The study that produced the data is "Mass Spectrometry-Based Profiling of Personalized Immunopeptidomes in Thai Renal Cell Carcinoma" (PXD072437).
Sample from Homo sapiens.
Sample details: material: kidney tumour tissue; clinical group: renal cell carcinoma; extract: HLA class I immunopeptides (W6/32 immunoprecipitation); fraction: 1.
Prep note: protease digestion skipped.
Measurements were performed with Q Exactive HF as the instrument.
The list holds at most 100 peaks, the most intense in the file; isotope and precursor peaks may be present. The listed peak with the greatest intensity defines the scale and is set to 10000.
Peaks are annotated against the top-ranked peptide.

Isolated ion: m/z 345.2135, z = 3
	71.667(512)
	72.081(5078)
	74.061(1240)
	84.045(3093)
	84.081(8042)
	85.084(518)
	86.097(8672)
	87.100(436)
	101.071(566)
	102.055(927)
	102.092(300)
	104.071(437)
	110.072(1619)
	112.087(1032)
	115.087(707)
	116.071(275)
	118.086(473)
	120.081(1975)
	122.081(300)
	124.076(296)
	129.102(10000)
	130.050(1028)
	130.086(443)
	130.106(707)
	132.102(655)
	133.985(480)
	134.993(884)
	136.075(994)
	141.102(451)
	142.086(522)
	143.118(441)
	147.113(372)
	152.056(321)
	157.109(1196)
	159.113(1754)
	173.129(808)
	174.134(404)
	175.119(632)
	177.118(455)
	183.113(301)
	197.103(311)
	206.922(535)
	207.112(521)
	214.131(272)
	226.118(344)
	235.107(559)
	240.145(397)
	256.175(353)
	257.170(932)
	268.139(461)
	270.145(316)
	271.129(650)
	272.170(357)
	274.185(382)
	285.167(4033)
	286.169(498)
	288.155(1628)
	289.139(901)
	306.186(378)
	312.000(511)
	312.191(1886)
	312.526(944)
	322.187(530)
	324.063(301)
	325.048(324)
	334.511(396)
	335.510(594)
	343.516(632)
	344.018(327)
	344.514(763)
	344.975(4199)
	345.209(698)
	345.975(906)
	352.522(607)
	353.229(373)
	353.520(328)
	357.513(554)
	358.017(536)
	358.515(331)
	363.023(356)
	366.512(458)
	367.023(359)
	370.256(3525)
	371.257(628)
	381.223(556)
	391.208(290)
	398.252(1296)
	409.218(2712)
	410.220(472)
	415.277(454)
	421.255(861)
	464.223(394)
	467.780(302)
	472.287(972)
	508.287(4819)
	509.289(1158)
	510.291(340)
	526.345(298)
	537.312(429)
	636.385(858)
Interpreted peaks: immonium V (72.081); immonium Q-17 (84.045); immonium K-17 (84.081); immonium K-17 iso1 (85.084); immonium L/I (86.097); immonium L/I iso1 (87.100); immonium Q (101.071); immonium R-17 (112.087); y1 (118.086); immonium F (120.081); y2-18 (256.175); a2 (257.170); b2-17 (268.139); y2 (274.185); b2 (285.167); b2 iso1 (286.169); a3 (370.256); a3 iso1 (371.257); b3-17 (381.223); internal SFR (391.208); b3 (398.252); y3 (421.255); y4 (508.287); y4 iso1 (509.289); y4 iso2 (510.291); b4 (526.345); y5 (636.385)
First choice: RQIKSFRV
Probability: 99%
Other candidates: n/a
PTMs: none
Molecular formula: C46H80N16O11
Protein match: Spectrin alpha chain, non-erythrocytic 1 (SPTAN1, Q13813)
Measured neutral mass: 1032.619 Da